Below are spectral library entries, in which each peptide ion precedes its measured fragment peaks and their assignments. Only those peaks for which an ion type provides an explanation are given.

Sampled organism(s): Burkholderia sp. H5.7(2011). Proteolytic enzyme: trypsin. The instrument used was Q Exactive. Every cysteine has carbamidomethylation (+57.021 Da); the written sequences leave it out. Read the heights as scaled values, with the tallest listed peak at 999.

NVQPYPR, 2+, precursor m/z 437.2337
{532.289, 999} "y4+"
{186.124, 859} "a2+"
{72.082, 520} "Imm-V"
{175.119, 321} "y1+"
{101.072, 321} "Imm-Q"
{70.066, 296} "Imm-P"
{660.348, 284} "y5+"
{214.119, 235} "b2+"
{136.076, 226} "Imm-Y"
{272.172, 217} "y2+"
{643.324, 194} "y5-NH3+"
{255.145, 165} "y2-NH3+"
{84.045, 143} "Imm-Q-NH3"
{342.178, 93} "b3+"
{87.056, 65} "a1+"
Assignment confidence: 0.85

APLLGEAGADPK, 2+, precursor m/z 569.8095
{244.165, 999} "y2+"
{169.097, 409} "b2+"
{86.097, 408} "Imm-L/I"
{282.181, 274} "b3+"
{141.102, 248} "a2+"
{129.102, 243} "y1-H2O+"
{147.112, 162} "y1+"
{183.149, 159} "int PL-CO"
{84.081, 158} "Imm-K-NH3"
{211.143, 153} "int PL"
{744.346, 152} "y8+"
{226.155, 130} "y2-H2O+"
{324.229, 88} "int PLL"
{558.283, 71} "y6+"
{130.086, 69} "y1-NH3+"
{367.269, 67} "a4+"
{395.266, 62} "b4+"
{315.129, 38} "int GEAG"
{857.432, 32} "y9+"
Assignment confidence: 0.99

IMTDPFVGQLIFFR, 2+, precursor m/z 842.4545
{217.137, 999} "a2+"
{245.131, 619} "b2+"
{880.506, 612} "y7+"
{1223.696, 433} "y10+"
{979.577, 244} "y8+"
{469.256, 203} "y3+"
{344.198, 120} "int PFV"
{175.119, 117} "y1+"
{120.081, 102} "Imm-F"
{461.206, 101} "b4+"
{582.341, 91} "y4+"
{348.123, 83} "int MTD"
{1126.644, 78} "y9+"
{695.427, 74} "y5+"
{322.186, 73} "y2+"
{360.155, 70} "int DPF"
{1439.776, 69} "y12+"
{612.352, 68} "y10++"
{346.181, 64} "b3+"
{443.196, 60} "b4-H2O+"
{823.489, 59} "y6+"
{330.111, 57} "int MTD-H2O"
{1338.737, 52} "y11+"
{233.095, 39} "int MT"
{217.083, 39} "int TD"
Assignment confidence: 0.99